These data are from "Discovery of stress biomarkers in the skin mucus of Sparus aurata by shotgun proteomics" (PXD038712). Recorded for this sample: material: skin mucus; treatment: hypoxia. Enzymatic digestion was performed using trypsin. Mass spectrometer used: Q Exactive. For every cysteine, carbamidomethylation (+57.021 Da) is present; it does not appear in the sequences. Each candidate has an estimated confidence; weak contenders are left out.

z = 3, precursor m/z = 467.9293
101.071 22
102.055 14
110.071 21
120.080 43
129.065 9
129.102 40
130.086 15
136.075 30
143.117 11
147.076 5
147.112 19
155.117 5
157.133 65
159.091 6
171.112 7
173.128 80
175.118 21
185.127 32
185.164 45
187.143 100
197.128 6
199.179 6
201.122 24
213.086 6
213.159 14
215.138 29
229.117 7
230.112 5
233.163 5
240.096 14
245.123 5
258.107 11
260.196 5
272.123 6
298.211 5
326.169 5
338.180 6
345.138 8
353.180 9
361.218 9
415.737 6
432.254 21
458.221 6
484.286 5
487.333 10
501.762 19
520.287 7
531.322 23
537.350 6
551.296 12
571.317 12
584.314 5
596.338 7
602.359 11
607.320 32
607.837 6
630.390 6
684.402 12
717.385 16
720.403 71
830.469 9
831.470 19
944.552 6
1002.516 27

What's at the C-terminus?
Lysine, written K.

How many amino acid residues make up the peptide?
The peptide has 12 residues.

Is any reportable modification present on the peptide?
The answer is no.

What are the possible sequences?
TVEQLFLSHVTK (0.99)

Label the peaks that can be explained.
101.071 = Q immonium, 102.055 = E immonium, 110.071 = H immonium, 120.080 = F immonium, 129.102 = y1-H2O, 130.086 = y1-NH3, 147.112 = y1, 173.128 = a2, 201.122 = b2, 338.180 = internal LSH, 458.221 = b4, 484.286 = y4, 684.402 = y6, 944.552 = y8
Further peaks fit a co-eluting peptide: AILVGDLDDALRK (3+, m/z 466.94): 185.127 = b2, 298.211 = b3, 487.333 = y4, 602.359 = y5, 717.385 = y6, 830.469 = y7, 1002.516 = y9